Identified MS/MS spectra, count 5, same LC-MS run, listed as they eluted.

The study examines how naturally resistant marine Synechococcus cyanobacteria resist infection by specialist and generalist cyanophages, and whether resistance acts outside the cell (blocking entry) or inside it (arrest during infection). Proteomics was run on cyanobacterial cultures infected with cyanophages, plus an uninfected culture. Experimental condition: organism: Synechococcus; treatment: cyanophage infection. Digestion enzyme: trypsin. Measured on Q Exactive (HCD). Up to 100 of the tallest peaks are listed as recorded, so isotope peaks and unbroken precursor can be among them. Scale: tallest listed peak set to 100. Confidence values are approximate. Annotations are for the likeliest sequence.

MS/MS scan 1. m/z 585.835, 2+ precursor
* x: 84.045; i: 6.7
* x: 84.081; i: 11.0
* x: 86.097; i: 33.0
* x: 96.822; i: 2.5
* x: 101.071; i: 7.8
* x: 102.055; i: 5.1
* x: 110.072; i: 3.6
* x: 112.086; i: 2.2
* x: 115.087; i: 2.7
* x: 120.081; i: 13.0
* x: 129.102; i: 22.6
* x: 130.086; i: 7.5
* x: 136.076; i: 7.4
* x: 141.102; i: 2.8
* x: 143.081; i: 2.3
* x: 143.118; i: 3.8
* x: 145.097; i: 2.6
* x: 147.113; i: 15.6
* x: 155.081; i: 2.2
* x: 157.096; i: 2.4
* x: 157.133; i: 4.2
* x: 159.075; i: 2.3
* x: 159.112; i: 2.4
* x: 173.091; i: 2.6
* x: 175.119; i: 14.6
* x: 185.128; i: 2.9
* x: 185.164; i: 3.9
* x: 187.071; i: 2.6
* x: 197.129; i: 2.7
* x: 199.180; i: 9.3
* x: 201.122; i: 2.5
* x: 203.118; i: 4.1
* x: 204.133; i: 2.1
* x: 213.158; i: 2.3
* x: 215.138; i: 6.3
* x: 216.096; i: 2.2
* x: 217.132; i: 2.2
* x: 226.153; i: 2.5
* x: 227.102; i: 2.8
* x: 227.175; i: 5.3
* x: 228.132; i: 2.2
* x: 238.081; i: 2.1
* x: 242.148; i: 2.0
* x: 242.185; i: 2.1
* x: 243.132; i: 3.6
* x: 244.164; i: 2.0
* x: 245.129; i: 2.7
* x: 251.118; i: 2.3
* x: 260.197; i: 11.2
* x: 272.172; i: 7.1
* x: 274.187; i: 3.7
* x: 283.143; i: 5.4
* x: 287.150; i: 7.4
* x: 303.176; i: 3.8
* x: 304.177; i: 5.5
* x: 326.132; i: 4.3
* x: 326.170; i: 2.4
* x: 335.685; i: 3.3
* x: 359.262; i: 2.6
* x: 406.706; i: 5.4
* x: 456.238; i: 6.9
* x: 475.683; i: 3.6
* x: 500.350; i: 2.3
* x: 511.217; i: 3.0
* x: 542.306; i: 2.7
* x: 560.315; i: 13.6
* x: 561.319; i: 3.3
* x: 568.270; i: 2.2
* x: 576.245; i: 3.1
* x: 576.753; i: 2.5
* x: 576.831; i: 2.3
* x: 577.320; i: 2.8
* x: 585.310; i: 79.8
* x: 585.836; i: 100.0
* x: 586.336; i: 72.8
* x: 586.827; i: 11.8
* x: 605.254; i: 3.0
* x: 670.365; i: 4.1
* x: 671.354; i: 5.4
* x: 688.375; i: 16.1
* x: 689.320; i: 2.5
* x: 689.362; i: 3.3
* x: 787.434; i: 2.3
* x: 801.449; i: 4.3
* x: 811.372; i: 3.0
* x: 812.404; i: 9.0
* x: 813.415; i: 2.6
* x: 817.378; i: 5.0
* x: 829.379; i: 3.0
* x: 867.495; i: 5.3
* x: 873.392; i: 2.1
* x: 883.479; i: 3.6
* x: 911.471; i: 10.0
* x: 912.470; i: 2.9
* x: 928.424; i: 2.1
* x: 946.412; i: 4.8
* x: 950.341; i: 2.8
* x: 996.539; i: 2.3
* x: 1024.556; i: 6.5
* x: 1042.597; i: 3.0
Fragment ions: 147.11 (y(1) +K); 260.20 (y(2) +L); 359.26 (y(3) +V); 867.50 (y(8)); 304.18 (b(2) +FR); 812.40 (b(7)); 406.71 (b(7) 2+); 911.47 (b(8) +V); 456.24 (b(8) 2+); 1024.56 (b(9) +L); 129.10 (y(1)-H2O); 130.09 (y(1)-NH3); 242.19 (y(2)-H2O); 287.15 (b(2)-NH3); 883.48 (a(8)); 576.83 (parent-H2O 2+); 577.32 (parent-NH3 2+); 585.84 (parent 2+); 326.17 (internal PEV); 84.05 (immonium E-H2O); 84.08 (immonium K-NH3); 86.10 (immonium L/I); 101.07 (immonium Q); 102.06 (immonium E); 112.09 (immonium R-NH3); 120.08 (immonium F); 586.34 (parent 2+ 13C); 912.47 (b(8) 13C)
Assignment: FRPGQPEVLK
Confidence: 90%
Modified residues: none
Calculated monoisotopic mass: 1169.6557 Da
Intensity explained: 52%
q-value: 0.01
Measured neutral mass: 1169.655 Da
Order not shown by the fragments: F1-R2, P3-E7

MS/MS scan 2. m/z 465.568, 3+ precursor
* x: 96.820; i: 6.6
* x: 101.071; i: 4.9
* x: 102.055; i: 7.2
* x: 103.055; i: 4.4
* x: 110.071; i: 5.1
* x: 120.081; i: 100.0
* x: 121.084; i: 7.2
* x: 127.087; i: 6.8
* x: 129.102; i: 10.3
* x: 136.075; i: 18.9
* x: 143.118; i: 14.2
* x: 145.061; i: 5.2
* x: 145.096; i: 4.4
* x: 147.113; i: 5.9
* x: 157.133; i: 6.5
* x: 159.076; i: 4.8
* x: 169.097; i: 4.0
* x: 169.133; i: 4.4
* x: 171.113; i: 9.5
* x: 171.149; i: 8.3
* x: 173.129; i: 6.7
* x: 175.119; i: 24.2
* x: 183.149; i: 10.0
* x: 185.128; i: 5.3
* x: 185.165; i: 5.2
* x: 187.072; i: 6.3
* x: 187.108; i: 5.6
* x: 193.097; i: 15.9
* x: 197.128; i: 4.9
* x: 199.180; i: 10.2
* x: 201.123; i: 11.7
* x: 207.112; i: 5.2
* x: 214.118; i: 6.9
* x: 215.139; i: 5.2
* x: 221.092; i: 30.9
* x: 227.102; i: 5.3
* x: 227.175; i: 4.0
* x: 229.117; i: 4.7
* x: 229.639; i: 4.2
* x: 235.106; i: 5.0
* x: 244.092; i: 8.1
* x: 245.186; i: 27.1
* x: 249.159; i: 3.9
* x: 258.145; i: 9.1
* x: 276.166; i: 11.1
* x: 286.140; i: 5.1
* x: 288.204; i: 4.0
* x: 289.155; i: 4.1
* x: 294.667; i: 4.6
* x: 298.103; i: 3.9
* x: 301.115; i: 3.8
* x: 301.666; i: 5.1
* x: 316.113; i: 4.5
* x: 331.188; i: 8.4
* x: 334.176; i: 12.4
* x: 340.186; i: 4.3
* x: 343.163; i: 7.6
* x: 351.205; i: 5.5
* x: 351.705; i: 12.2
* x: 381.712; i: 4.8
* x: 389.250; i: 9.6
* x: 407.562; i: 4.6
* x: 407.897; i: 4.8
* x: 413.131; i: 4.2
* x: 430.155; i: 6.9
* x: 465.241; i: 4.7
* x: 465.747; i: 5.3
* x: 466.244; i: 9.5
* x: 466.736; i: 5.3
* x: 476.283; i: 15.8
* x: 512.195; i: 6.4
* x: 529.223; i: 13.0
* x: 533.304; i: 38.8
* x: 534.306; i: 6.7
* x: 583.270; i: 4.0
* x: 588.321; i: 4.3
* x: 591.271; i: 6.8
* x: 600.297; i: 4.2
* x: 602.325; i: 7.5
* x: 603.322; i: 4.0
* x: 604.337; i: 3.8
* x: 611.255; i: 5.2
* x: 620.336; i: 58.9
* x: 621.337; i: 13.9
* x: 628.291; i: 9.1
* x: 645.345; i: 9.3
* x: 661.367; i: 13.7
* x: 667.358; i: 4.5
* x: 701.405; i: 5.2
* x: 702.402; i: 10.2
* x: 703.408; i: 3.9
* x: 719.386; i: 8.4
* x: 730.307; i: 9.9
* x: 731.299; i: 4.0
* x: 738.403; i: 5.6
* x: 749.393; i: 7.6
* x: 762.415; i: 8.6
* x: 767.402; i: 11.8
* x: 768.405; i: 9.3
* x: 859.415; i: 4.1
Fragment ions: 175.12 (y(1) +R); 276.17 (y(2) +T); 389.25 (y(3) +I); 476.28 (y(4) +S); 533.30 (y(5) +G); 620.34 (y(6) +S); 767.40 (y(7) +F); 214.12 (b(2) +VN); 343.16 (b(3) +E); 529.22 (b(5) +GE); 628.29 (b(6) +V); 229.64 (y(4)-H2O 2+); 602.33 (y(6)-H2O); 301.67 (y(6)-H2O 2+); 749.39 (y(7)-H2O); 512.20 (b(5)-NH3); 600.30 (a(6)); 258.15 (internal GSI); 286.14 (internal GEV); 298.10 (internal EGE-H2O); 301.12 (internal NEG); 316.11 (internal EGE); 334.18 (internal VFS); 430.16 (internal NEGE); 102.06 (immonium E); 120.08 (immonium F); 121.08 (immonium F 13C); 534.31 (y(5) 13C); 603.32 (y(6)-H2O 13C); 621.34 (y(6) 13C); 768.41 (y(7) 13C)
Assignment: VNEGEVFSGSITR
Confidence: 99%
Modified residues: none
Calculated monoisotopic mass: 1393.6838 Da
Intensity explained: 46%
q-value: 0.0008
Measured neutral mass: 1393.682 Da
Order not shown by the fragments: V1-N2, G4-E5

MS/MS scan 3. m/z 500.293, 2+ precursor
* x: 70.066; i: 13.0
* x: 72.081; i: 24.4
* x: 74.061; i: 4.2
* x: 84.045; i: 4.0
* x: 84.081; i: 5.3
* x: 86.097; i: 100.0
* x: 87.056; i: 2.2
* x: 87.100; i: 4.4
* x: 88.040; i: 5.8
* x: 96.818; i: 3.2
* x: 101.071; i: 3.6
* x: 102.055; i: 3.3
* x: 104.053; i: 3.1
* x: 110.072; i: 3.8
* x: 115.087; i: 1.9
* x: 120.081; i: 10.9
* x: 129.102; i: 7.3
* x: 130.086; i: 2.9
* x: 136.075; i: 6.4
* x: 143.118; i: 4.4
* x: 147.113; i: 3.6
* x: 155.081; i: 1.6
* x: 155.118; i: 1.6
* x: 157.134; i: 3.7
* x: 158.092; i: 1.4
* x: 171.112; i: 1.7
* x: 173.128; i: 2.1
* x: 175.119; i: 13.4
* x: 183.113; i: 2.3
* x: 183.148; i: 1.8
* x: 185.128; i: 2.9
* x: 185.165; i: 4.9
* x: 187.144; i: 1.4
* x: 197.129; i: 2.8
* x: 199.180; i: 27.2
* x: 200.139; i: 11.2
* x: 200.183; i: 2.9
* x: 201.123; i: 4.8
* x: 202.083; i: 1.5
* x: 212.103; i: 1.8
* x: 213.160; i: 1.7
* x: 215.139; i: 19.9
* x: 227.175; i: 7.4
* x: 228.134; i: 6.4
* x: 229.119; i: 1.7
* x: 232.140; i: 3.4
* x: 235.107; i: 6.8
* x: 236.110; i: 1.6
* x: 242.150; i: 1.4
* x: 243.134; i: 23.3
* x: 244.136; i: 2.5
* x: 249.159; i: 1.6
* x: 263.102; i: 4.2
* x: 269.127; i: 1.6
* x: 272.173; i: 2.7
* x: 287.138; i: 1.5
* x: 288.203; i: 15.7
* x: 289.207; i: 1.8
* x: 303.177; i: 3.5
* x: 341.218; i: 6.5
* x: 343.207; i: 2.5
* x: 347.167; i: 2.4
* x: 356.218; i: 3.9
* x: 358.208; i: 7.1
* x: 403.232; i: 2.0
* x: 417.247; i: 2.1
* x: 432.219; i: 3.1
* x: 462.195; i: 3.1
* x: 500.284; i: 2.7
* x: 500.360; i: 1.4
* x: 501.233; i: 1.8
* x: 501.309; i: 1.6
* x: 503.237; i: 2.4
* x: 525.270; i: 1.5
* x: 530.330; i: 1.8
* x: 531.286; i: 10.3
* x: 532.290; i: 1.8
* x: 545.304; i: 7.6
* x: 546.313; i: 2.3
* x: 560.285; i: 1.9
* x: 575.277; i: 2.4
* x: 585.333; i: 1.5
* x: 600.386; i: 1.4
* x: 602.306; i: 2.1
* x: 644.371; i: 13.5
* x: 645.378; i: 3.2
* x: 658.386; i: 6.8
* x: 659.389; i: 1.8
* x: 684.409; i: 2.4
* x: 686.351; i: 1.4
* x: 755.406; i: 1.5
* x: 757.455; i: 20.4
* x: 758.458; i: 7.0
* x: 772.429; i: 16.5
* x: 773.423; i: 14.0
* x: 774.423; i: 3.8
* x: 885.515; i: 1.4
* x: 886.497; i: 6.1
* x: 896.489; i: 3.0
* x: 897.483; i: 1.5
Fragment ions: 175.12 (y(1) +R); 288.20 (y(2) +L); 403.23 (y(3) +D); 531.29 (y(4) +Q); 644.37 (y(5) +I); 757.46 (y(6) +I); 886.50 (y(7) +E); 243.13 (b(2) +IE); 356.22 (b(3) +I); 158.09 (y(1)-NH3); 215.14 (a(2)); 199.18 (internal II-CO); 201.12 (internal DL-CO); 227.18 (internal II); 229.12 (internal DL); 242.15 (internal IQ); 84.05 (immonium E-H2O); 86.10 (immonium L/I); 88.04 (immonium D); 101.07 (immonium Q); 102.06 (immonium E); 87.10 (immonium L/I 13C); 200.18 (internal II-CO 13C); 244.14 (b(2) 13C); 289.21 (y(2) 13C); 532.29 (y(4) 13C); 645.38 (y(5) 13C); 758.46 (y(6) 13C)
Assignment: IEIIQDLR
Confidence: 99%
Modified residues: none
Calculated monoisotopic mass: 998.5760 Da
Intensity explained: 52%
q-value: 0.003
Measured neutral mass: 998.571 Da
Order not shown by the fragments: none

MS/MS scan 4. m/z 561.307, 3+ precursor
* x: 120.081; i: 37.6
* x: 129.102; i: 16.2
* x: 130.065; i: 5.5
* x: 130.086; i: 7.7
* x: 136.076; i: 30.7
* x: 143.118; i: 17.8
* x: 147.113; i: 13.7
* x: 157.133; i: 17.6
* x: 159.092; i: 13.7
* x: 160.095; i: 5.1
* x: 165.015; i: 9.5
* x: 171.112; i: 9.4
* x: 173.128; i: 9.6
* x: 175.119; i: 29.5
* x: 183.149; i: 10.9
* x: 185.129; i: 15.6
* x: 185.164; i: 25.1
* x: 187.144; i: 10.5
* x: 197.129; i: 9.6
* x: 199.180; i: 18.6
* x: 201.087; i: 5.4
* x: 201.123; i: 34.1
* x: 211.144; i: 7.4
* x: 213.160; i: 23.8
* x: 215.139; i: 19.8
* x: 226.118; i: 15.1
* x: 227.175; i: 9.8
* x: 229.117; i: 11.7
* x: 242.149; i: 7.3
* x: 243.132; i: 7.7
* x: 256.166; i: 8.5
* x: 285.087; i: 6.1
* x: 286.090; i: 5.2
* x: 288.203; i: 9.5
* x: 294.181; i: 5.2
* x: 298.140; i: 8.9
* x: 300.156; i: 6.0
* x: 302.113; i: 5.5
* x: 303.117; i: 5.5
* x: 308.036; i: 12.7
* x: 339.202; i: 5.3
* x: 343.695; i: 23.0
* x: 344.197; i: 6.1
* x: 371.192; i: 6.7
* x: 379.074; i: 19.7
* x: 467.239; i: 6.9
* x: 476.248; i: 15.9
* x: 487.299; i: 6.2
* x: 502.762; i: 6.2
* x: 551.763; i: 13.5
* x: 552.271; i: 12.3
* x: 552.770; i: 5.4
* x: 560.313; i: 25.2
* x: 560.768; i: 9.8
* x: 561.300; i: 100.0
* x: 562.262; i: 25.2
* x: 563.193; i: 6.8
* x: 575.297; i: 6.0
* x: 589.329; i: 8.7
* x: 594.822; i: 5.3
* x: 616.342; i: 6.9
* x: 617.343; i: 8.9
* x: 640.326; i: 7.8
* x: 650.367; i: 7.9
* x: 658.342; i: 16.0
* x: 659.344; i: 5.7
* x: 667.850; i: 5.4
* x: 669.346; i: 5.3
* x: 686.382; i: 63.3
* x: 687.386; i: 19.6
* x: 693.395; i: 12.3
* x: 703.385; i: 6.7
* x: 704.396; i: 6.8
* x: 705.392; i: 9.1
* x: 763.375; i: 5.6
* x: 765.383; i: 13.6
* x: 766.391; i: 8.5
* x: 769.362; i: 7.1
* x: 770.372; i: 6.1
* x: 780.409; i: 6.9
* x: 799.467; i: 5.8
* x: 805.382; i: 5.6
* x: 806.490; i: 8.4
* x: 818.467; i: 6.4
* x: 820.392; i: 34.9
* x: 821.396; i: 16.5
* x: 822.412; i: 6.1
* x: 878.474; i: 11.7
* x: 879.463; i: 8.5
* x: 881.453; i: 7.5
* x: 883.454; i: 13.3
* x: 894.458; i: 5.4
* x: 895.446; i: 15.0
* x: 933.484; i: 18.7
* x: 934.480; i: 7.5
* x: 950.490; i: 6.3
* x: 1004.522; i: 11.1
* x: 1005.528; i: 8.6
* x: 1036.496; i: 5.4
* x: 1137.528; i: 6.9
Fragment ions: 175.12 (y(1) +R); 476.25 (y(4) +SVD); 589.33 (y(5) +L); 686.38 (y(6) +P); 343.70 (y(6) 2+); 799.47 (y(7) +L); 658.34 (b(6)); 883.45 (b(8) +PQ); 298.14 (b(3)-NH3); 640.33 (b(6)-H2O); 344.20 (y(6) 2+ 13C); 659.34 (b(6) 13C); 687.39 (y(6) 13C)
Assignment: ADKETIPQLPLSVDR
Confidence: 90%
Modified residues: none
Calculated monoisotopic mass: 1680.9046 Da
Intensity explained: 17%
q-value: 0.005
Measured neutral mass: 1680.899 Da
Order not shown by the fragments: A1-I6, P7-Q8, S12-D14

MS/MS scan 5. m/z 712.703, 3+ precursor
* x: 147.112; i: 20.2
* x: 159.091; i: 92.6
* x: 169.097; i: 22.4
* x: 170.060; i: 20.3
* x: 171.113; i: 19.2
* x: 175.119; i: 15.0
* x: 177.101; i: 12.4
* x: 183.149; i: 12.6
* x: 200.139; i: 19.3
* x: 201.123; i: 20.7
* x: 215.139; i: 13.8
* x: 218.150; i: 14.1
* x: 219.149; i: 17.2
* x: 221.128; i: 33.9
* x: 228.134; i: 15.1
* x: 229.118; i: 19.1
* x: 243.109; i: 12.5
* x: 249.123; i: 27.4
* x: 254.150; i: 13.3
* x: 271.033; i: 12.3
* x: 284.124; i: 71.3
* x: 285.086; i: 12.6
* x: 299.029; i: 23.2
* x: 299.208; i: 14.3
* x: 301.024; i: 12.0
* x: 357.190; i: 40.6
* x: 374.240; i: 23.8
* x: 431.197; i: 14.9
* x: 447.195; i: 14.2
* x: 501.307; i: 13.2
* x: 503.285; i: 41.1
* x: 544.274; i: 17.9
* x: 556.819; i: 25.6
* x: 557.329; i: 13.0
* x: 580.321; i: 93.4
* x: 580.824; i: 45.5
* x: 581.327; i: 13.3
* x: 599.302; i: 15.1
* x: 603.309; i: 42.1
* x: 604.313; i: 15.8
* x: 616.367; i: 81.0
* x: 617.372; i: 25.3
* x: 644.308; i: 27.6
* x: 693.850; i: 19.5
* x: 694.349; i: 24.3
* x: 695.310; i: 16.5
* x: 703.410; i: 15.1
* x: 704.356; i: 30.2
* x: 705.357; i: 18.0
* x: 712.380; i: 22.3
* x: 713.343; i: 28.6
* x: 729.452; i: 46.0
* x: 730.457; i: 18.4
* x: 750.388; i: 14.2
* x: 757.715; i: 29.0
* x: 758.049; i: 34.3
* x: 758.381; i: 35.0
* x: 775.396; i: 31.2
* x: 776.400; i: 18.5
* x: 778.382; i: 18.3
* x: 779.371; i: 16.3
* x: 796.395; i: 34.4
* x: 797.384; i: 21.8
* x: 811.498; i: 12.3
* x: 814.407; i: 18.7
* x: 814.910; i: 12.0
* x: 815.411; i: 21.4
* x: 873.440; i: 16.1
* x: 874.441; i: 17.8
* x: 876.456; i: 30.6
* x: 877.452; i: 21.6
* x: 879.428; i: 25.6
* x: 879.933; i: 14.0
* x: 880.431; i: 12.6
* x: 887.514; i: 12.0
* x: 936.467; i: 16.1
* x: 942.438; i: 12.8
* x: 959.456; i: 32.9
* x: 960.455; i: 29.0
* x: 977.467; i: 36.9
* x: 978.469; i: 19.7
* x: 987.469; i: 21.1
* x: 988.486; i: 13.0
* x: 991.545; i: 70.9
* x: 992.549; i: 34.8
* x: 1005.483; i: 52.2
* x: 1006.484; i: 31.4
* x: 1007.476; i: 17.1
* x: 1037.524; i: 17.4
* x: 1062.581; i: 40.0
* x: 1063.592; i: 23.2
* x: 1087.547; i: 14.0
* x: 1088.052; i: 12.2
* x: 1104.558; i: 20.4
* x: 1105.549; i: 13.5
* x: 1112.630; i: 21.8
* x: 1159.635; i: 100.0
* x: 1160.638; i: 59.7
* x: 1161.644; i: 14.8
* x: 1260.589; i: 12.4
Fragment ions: 147.11 (y(1) +K); 374.24 (y(3) +NL); 503.29 (y(4) +E); 616.37 (y(5) +L); 729.45 (y(6) +L); 991.55 (y(8) +DF); 1062.58 (y(9) +A); 1159.64 (y(10) +P); 580.32 (y(10) 2+); 814.41 (b(9)); 977.47 (b(10) +Y); 1260.59 (b(13) +PAD); 796.40 (b(9)-H2O); 797.38 (b(9)-NH3); 959.46 (b(10)-H2O); 228.13 (internal GGI); 284.12 (internal PAD); 544.27 (internal PADFL); 580.82 (y(10) 2+ 13C); 581.33 (y(10) 2+ 13C2); 617.37 (y(5) 13C); 730.46 (y(6) 13C); 960.46 (b(10)-H2O 13C); 978.47 (b(10) 13C); 992.55 (y(8) 13C); 1063.59 (y(9) 13C); 1160.64 (y(10) 13C); 1161.64 (y(10) 13C2)
Assignment: VGGIQANSSYPADFLLENLK
Confidence: 99%
Modified residues: none
Calculated monoisotopic mass: 2135.0899 Da
Intensity explained: 41%
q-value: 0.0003
Measured neutral mass: 2135.087 Da
Order not shown by the fragments: V1-S9, N18-L19